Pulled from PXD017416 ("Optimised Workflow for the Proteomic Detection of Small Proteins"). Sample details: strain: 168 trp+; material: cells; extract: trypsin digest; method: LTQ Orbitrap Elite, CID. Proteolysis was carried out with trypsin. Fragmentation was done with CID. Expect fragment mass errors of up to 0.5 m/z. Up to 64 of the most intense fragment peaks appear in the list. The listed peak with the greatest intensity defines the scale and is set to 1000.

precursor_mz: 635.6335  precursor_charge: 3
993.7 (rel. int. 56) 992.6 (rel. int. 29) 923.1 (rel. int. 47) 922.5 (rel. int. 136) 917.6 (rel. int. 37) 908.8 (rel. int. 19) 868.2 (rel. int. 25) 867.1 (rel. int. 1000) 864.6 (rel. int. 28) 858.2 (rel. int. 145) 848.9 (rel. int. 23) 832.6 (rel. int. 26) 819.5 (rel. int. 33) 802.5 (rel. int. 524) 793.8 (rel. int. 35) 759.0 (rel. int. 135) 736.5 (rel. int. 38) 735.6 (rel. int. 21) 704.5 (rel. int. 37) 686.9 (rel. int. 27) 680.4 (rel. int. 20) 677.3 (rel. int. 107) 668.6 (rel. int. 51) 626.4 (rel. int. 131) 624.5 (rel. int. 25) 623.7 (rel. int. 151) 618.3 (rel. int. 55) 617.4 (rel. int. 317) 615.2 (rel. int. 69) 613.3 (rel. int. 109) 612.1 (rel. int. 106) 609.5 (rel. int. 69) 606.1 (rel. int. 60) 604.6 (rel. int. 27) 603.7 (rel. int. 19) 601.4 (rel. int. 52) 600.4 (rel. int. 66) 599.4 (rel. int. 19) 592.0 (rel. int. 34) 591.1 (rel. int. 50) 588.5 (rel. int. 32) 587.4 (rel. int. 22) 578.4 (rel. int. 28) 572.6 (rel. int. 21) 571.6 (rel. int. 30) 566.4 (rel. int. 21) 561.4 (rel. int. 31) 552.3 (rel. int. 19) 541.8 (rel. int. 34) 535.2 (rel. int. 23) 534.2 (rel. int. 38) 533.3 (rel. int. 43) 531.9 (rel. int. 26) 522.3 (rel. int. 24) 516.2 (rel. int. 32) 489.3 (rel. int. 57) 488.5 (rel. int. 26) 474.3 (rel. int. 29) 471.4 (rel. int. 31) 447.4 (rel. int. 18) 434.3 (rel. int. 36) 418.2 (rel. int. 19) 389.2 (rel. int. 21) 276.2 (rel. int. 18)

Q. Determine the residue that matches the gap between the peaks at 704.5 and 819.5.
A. The interval measures 115.0 and matches aspartate (D), residue mass 115.0.

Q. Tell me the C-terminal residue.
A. Lysine, K.

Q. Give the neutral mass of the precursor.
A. 1903.879 Da, which is the difference m/z − 1.00728 multiplied by 3.

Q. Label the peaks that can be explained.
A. y4 434.3; y5 +V 533.3; y7 +GN 704.5; y8 +D 819.5; y9²⁺ +K 474.3; y10²⁺ +D 531.9; y11²⁺ +Y 613.3; y12²⁺ +Q 677.3; y13²⁺ +Y 759.0; y14²⁺ +S 802.5; y15²⁺ +E 867.1; y16³⁺ +T 612.1; b4 389.2; b5 +Y 552.3; b6 +Q 680.4; b12²⁺ 686.9; y15-H2O²⁺ 858.2

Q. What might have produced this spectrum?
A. ATESYQYDKDGNVTSVK (prob. 0.99)

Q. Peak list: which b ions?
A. b4, b5, b6 and b12.

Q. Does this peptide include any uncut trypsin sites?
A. The enzyme failed to cut after K9, giving a count of 1.

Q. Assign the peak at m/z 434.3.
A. That's y4 at m/z 434.3, in other words the last 4 residues (TSVK), charge 1+.

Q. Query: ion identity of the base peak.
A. Identity of m/z 867.1: y15²⁺ - the last 15 residues (ESYQYDKDGNVTSVK), charge 2+.